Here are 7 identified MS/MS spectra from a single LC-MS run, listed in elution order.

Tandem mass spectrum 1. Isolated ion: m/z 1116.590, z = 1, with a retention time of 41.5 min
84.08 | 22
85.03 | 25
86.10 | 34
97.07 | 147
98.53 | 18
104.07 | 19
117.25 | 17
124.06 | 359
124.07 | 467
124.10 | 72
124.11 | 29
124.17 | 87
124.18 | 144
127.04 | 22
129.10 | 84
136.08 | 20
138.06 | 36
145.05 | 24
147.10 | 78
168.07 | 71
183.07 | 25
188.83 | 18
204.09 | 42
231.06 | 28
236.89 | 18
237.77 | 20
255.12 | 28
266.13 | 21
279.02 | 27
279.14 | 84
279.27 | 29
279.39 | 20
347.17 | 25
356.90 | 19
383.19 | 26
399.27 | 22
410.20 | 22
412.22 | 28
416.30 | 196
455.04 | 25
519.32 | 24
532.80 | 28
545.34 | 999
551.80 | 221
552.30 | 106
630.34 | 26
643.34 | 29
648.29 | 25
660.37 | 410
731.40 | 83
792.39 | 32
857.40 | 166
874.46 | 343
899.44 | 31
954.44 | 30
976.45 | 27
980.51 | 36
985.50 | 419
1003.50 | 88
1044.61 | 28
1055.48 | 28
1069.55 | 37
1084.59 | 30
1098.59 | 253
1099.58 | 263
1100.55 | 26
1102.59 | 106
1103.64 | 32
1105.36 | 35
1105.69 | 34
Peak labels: [(416.30, "y3 +RKL"), (545.34, "y4 +E"), (660.37, "y5 +D"), (874.46, "y7 +VD"), (1003.50, "y8 +E"), (857.40, "b7"), (985.50, "b8 +K"), (643.34, "y5-NH3"), (1098.59, "p-H2O"), (231.06, "int(DD)"), (84.08, "imm(K-NH3)"), (86.10, "imm(L/I)")]
Peptide candidates:
1) IEVDDERKL 0.99
Mods: none
Elemental formula: C47H81N13O18
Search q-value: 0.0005
From protein: Small ribosomal subunit protein eS6 (RPS6, P62753)
Location: 16-24
Taxon: Homo sapiens
Residues whose order the peaks leave open: V3-D4

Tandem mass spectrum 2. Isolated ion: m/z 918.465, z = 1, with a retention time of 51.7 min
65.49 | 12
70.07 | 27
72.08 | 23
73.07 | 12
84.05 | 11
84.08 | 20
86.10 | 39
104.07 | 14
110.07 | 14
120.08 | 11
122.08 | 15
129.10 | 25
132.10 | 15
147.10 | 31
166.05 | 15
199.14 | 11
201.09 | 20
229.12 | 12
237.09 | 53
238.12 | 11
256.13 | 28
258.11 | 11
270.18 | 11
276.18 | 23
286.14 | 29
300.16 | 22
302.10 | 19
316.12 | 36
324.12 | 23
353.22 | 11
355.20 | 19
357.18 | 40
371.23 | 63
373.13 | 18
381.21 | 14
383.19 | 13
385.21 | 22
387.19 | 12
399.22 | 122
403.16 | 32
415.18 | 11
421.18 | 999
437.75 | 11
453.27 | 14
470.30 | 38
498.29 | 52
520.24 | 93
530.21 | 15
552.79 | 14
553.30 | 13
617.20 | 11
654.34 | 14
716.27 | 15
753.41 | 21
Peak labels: [(166.05, "y1 +M[Oxidation]"), (237.09, "y2 +A"), (324.12, "y3 +S"), (421.18, "y4 +P"), (520.24, "y5 +V"), (229.12, "b2 +VE"), (286.14, "b3 +G"), (399.22, "b4 +I"), (498.29, "b5 +V"), (753.41, "b8 +PSA"), (357.18, "y4-CH4SO"), (403.16, "y4-H2O"), (381.21, "b4-H2O"), (371.23, "a4"), (470.30, "a5"), (238.12, "int(PSA-H2O)"), (256.13, "int(PSA)"), (270.18, "int(GIV)"), (300.16, "int(EGI)"), (355.20, "int(VPSA)"), (70.07, "imm(P)"), (72.08, "imm(V)"), (84.05, "imm(E-H2O)"), (86.10, "imm(L/I)")]
Peptide candidates:
1) VEGIVPSAM[Oxidation] 0.98
Mods: oxidation on M9
Elemental formula: C39H67N9O14S
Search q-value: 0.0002
From protein: C-terminal-binding protein 1 (CTBP1, Q13363)
Location: 397-405
Taxon: Homo sapiens
Residues whose order the peaks leave open: V1-E2

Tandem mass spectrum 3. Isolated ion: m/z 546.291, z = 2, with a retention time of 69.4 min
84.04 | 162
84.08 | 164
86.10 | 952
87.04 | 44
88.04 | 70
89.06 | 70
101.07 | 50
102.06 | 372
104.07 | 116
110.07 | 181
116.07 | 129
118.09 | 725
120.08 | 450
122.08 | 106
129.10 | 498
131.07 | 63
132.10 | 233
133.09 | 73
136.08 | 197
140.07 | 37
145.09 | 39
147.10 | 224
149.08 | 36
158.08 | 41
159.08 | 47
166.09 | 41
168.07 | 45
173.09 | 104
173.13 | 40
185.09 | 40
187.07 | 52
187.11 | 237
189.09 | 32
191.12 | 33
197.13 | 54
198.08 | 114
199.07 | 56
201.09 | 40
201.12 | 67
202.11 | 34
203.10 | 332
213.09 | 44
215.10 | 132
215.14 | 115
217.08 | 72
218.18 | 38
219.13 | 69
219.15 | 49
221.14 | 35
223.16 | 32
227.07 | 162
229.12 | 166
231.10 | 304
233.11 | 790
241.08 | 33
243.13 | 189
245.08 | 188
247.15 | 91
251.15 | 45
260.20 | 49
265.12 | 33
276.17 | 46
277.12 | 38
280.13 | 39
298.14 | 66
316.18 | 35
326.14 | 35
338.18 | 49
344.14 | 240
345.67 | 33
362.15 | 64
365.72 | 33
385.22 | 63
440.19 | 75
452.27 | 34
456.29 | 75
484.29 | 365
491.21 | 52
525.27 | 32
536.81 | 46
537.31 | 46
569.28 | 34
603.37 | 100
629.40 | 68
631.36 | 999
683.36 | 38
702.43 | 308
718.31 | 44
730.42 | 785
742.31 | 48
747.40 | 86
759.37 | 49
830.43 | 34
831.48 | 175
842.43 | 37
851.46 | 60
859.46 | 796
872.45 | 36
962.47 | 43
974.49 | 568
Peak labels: [(118.09, "y1 +V"), (233.11, "y2 +D"), (362.15, "y3 +E"), (385.22, "b3 +REV"), (484.29, "b4 +V"), (631.36, "b5 +F"), (316.18, "b5++"), (730.42, "b6 +V"), (365.72, "b6++"), (859.46, "b7 +E"), (974.49, "b8 +D"), (215.10, "y2-H2O"), (344.14, "y3-H2O"), (456.29, "a4"), (603.37, "a5"), (702.43, "a6"), (201.12, "int(EV-CO)"), (217.08, "int(ED-CO)"), (227.07, "int(ED-H2O)"), (229.12, "int(EV)"), (245.08, "int(ED)"), (247.15, "int(VF)"), (491.21, "int(FVED)"), (84.04, "imm(E-H2O)"), (88.04, "imm(D)"), (102.06, "imm(E)"), (120.08, "imm(F)")]
Peptide candidates:
1) REVVFVEDV 0.99
Mods: none
Elemental formula: C49H78N12O16
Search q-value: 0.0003
From protein: E3 ubiquitin-protein ligase UBR5 (UBR5, O95071)
Location: 654-662
Taxon: Homo sapiens
Residues whose order the peaks leave open: R1-V3

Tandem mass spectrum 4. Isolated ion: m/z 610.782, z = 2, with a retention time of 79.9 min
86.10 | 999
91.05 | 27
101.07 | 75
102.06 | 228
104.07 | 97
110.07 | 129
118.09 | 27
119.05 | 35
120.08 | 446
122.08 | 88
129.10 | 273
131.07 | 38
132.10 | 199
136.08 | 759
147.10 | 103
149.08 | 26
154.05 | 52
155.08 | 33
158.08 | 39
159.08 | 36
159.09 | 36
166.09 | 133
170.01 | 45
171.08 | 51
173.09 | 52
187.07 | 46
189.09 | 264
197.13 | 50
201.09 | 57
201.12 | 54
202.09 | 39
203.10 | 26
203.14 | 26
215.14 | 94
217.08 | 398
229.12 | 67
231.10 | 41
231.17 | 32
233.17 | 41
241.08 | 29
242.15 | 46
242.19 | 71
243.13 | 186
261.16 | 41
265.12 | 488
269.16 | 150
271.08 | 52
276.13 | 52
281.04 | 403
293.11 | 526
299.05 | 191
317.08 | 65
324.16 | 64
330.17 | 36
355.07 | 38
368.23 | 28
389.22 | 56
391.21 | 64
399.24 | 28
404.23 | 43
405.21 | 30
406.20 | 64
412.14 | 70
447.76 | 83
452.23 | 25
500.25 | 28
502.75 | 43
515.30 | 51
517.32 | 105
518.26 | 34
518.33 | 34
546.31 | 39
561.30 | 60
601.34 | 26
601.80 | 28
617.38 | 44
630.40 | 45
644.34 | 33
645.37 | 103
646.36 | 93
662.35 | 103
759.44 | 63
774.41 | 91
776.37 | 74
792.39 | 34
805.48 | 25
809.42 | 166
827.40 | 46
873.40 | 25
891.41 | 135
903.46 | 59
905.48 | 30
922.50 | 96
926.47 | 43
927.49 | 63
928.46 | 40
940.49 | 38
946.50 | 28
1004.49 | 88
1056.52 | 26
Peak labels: [(132.10, "y1 +L"), (269.16, "y2 +H"), (368.23, "y3 +V"), (515.30, "y4 +F"), (776.37, "y6 +NM[Oxidation]"), (891.41, "y7 +D"), (1004.49, "y8 +L"), (502.75, "y8++"), (217.08, "b2 +SE"), (330.17, "b3 +L"), (827.40, "y7-CH4SO"), (873.40, "y7-H2O"), (940.49, "y8-CH4SO"), (189.09, "a2"), (86.10, "imm(L/I)"), (102.06, "imm(E)"), (110.07, "imm(H)"), (120.08, "imm(F)")]
Peptide candidates:
1) SELDNM[Oxidation]FVHL 0.99
Mods: oxidation on M6
Elemental formula: C53H81N13O18S
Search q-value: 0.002
From protein: Polyglutamylase complex subunit TTLL1 (TTLL1, O95922)
Location: 231-240
Taxon: Homo sapiens
Residues whose order the peaks leave open: S1-E2, N5-M6

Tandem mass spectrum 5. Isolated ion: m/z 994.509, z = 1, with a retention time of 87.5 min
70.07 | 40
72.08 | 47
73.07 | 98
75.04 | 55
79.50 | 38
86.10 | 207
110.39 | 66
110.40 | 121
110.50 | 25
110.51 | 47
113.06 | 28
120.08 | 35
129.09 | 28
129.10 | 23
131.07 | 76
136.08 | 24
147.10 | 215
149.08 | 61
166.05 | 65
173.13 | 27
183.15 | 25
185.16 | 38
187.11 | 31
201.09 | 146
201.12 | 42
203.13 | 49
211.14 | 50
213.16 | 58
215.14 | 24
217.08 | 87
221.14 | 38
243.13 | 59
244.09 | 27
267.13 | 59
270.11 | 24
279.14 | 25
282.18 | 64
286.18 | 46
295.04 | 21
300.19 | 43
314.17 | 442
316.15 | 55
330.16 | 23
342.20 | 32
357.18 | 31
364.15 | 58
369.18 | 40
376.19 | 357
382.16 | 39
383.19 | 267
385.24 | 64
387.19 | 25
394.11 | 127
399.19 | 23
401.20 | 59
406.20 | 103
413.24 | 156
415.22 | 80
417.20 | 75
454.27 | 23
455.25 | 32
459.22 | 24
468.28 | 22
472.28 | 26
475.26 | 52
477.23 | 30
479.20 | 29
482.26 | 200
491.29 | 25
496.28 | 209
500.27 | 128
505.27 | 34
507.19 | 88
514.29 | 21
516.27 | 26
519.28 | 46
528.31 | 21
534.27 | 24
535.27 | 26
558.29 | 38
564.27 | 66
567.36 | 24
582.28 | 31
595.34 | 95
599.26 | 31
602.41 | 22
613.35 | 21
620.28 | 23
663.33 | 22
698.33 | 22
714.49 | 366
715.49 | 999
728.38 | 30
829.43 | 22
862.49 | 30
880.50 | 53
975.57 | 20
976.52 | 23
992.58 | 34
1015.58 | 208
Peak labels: [(267.13, "y2 +TF"), (382.16, "y3 +D"), (582.28, "y5 +SI"), (201.09, "b2 +AE"), (314.17, "b3 +I"), (413.24, "b4 +V"), (500.27, "b5 +S"), (613.35, "b6 +I"), (728.38, "b7 +D"), (829.43, "b8 +T"), (364.15, "y3-H2O"), (564.27, "y5-H2O"), (663.33, "y6-H2O"), (482.26, "b5-H2O"), (595.34, "b6-H2O"), (286.18, "a3"), (385.24, "a4"), (472.28, "a5"), (282.18, "int(IVS-H2O)"), (300.19, "int(IVS)"), (316.15, "int(SID)"), (330.16, "int(IDT)"), (342.20, "int(EIV)"), (415.22, "int(VSID)"), (417.20, "int(SIDT)"), (72.08, "imm(V)"), (86.10, "imm(L/I)"), (120.08, "imm(F)")]
Peptide candidates:
1) AEIVSIDTF 0.99
Mods: none
Elemental formula: C45H71N9O16
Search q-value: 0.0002
From protein: KICSTOR complex protein kaptin (KPTN, Q9Y664)
Location: 78-86
Taxon: Homo sapiens
Residues whose order the peaks leave open: A1-E2

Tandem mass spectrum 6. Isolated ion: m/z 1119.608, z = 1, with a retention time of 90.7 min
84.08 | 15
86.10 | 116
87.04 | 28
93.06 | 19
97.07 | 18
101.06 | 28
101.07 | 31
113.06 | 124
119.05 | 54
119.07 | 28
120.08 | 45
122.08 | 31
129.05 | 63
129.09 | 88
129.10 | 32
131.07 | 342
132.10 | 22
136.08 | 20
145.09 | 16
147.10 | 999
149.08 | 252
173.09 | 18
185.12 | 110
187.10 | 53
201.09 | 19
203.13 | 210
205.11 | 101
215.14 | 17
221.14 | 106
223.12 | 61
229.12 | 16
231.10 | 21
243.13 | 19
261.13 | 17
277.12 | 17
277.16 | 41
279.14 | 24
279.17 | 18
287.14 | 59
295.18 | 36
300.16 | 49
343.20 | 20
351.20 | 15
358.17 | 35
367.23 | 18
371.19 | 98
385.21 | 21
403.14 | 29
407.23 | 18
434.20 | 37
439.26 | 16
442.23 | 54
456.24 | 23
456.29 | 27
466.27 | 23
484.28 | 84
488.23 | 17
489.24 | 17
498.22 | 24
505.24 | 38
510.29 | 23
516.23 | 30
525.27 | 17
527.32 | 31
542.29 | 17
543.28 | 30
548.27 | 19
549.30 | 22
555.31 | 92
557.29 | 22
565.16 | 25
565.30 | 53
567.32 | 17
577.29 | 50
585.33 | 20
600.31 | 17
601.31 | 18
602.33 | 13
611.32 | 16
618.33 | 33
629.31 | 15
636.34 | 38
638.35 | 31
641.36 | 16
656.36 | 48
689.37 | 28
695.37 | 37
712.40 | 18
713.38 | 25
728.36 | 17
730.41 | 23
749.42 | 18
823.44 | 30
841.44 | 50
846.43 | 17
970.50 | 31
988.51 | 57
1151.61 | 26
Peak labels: [(132.10, "y1 +L"), (279.17, "y2 +F"), (407.23, "y3 +Q"), (565.30, "y5 +TG"), (636.34, "y6 +A"), (749.42, "y7 +L"), (201.09, "b2 +AE"), (300.16, "b3 +V"), (371.19, "b4 +A"), (484.28, "b5 +L"), (555.31, "b6 +A"), (656.36, "b7 +T"), (713.38, "b8 +G"), (841.44, "b9 +Q"), (988.51, "b10 +F"), (548.27, "y5-NH3"), (618.33, "y6-H2O"), (466.27, "b5-H2O"), (638.35, "b7-H2O"), (695.37, "b8-H2O"), (823.44, "b9-H2O"), (970.50, "b10-H2O"), (173.09, "a2"), (343.20, "a4"), (456.29, "a5"), (527.32, "a6"), (287.14, "int(TGQ)"), (358.17, "int(ATGQ)"), (434.20, "int(TGQF)"), (86.10, "imm(L/I)"), (101.07, "imm(Q)"), (120.08, "imm(F)")]
Peptide candidates:
1) AEVALATGQFL 0.99
Mods: none
Elemental formula: C51H82N12O16
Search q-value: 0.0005
From protein: Transcription factor Dp-2 (TFDP2, Q14188)
Location: 395-405
Taxon: Homo sapiens
Residues whose order the peaks leave open: A1-E2

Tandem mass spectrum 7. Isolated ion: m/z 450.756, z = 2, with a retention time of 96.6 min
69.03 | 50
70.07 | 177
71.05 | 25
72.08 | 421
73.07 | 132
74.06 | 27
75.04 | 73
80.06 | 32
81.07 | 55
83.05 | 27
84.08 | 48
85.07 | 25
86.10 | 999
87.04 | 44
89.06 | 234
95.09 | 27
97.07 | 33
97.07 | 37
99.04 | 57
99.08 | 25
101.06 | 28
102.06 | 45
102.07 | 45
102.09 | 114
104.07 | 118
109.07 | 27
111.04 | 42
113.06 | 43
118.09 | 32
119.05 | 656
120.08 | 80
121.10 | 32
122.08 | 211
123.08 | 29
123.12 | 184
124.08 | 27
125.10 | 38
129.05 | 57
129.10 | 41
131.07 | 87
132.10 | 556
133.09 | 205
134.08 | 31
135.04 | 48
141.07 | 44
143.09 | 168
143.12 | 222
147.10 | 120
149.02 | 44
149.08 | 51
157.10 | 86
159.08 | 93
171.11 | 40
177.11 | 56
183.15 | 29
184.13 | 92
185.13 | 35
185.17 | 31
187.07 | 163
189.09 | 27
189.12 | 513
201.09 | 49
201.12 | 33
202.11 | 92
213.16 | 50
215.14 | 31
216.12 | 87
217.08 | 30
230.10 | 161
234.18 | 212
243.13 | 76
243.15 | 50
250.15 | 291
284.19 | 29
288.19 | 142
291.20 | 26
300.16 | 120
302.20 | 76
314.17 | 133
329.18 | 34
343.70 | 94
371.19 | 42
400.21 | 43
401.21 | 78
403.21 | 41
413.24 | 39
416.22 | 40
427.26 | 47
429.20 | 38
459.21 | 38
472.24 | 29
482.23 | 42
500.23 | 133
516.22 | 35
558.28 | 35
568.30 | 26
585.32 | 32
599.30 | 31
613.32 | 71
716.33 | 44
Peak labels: [(132.10, "y1 +L"), (189.12, "y2 +G"), (288.19, "y3 +V"), (187.07, "b2 +GE"), (300.16, "b3 +L"), (429.20, "b4 +E"), (500.23, "b5 +A"), (613.32, "b6 +I"), (171.11, "y2-H2O"), (482.23, "b5-H2O"), (159.08, "a2"), (472.24, "a5"), (585.32, "a6"), (314.17, "int(LEA)"), (413.24, "int(EAIV)"), (427.26, "int(LEAI)"), (72.08, "imm(V)"), (86.10, "imm(L/I)"), (102.06, "imm(E)")]
Peptide candidates:
1) GELEAIVGL 0.98
Mods: none
Elemental formula: C40H69N9O14
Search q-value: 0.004
From protein: Eukaryotic elongation factor 2 kinase (EEF2K, O00418)
Location: 562-570
Taxon: Homo sapiens
Residues whose order the peaks leave open: G1-E2

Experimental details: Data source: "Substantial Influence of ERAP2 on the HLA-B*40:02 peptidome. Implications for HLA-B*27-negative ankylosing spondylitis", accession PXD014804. Taxonomy: Homo sapiens. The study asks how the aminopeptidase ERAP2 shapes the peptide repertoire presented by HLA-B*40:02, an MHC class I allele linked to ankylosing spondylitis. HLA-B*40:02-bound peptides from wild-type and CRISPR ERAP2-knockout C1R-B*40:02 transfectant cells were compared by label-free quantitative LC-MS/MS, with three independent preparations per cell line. Experimental condition: strain: HMy2.C1R transfected with HLA-B*40:02; material: B lymphoblastoid cells; extract: HLA class I-bound peptides (W6/32 immunoaffinity, acid elution). No protease was added before measurement. The instrument in this experiment was Q Exactive; ions were fragmented by HCD.